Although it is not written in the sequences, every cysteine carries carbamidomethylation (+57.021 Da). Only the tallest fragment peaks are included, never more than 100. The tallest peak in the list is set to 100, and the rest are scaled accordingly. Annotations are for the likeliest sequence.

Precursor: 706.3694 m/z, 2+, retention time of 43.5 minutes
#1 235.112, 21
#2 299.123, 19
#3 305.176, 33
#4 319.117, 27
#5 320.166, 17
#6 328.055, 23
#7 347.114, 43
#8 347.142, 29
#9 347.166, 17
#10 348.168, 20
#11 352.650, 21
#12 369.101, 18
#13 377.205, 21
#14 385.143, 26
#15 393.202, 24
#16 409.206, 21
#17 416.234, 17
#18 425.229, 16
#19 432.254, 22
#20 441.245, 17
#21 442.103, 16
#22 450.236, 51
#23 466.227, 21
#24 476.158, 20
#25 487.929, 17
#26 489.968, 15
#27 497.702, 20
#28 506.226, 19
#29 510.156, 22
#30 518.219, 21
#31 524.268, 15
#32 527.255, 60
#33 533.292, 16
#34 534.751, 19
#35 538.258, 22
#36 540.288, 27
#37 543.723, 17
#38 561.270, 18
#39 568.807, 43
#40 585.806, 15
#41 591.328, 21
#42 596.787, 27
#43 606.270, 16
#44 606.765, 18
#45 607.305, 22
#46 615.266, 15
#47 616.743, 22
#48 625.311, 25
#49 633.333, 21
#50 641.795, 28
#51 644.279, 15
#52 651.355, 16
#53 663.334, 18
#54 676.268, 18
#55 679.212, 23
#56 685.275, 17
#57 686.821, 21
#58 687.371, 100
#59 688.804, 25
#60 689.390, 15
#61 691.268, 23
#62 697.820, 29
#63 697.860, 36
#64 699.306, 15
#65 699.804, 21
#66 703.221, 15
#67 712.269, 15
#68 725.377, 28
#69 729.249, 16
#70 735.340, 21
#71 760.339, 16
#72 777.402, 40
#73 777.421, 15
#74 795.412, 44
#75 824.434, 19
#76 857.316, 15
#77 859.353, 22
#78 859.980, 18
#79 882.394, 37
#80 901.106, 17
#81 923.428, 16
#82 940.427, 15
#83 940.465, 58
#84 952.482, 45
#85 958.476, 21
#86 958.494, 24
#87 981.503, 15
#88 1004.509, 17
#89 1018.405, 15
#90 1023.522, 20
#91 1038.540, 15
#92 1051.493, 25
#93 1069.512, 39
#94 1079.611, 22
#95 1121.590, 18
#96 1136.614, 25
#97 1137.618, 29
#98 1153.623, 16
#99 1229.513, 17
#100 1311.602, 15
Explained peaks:
ion	m/z
y3 +TGK	305.18
y6 +PWV	687.37
y7 +H	824.43
y8 +Q	952.48
y9++ +L	533.29
y10 +A	1136.61
y10++	568.81
b3 +FQA	347.17
b6 +LQH	725.38
b11++	633.33
p-NH3++	697.86
y10 M+1	1137.62
Likeliest peptide: FQALQHPWVTGK, probability 60%
Measured neutral mass: 1410.724 Da

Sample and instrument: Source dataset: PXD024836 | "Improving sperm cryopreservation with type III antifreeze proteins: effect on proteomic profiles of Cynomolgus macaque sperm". Sample details: organism: Macaca fascicularis; material: sperm. Digestion was done with trypsin. The mass spectrometer was timsTOF Pro.